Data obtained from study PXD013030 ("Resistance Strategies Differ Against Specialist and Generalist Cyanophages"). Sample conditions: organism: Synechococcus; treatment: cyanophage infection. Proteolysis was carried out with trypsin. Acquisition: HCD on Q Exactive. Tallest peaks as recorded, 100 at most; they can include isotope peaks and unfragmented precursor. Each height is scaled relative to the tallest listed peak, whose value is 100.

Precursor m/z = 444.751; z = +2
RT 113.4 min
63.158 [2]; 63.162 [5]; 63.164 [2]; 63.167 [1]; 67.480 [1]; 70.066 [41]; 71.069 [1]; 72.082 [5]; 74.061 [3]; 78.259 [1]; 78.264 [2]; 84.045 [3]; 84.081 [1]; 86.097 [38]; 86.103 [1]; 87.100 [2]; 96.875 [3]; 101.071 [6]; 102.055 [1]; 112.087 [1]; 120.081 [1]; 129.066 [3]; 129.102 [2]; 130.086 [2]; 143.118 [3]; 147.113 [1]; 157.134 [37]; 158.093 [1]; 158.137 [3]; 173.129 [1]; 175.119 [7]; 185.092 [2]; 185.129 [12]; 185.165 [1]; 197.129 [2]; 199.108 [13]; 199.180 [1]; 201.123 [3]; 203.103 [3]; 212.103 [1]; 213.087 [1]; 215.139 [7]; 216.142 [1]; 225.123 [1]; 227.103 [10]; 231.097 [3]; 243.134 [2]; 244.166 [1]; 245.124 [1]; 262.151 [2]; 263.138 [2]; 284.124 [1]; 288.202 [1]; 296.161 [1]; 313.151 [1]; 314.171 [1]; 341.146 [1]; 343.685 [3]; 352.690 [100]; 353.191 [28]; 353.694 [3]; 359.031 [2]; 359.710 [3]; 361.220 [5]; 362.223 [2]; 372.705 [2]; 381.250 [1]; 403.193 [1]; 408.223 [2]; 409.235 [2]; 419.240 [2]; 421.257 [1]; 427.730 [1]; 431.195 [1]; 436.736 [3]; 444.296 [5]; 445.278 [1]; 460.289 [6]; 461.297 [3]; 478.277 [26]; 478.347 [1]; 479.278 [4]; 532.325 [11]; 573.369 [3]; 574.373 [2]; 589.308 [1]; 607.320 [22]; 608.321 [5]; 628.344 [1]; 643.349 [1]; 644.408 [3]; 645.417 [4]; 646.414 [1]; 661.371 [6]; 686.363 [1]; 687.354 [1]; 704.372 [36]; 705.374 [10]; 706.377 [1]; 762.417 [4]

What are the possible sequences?
1. ALPEGFVR (98%)

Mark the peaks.
352.690 y6++; 70.066 imm. P; 86.097 imm. L/I; 157.134 a2+; 704.372 y6+; 353.191 y6++ M+1; 478.277 y4+; 607.320 y5+; 199.108 internal PE-CO; 185.129 b2+; 227.103 internal PE; 705.374 y6+ M+1; 175.119 y1+; 72.082 imm. V; 608.321 y5+ M+1; 479.278 y4+ M+1; 84.045 imm. E-H2O; 343.685 y6-H2O++; 158.137 a2+ M+1; 353.694 y6++ M+2; 409.235 y7++; 87.100 imm. L/I M+1; 706.377 y6+ M+2; 120.081 imm. F; 102.055 imm. E; 686.363 y6-H2O+; 589.308 y5-H2O+; 71.069 imm. P M+1; 431.195 internal PEGF; 112.087 imm. R-NH3; 421.257 y3+; 284.124 internal PEG; 158.093 y1-NH3+
Probable second peptide in the scan: ELALVVSR, charge 2, m/z 443.77; its peaks: 243.134 b2+; 262.151 y2+; 314.171 b3+; 361.220 y3+; 460.289 y4+; 573.369 y5+; 644.408 y6+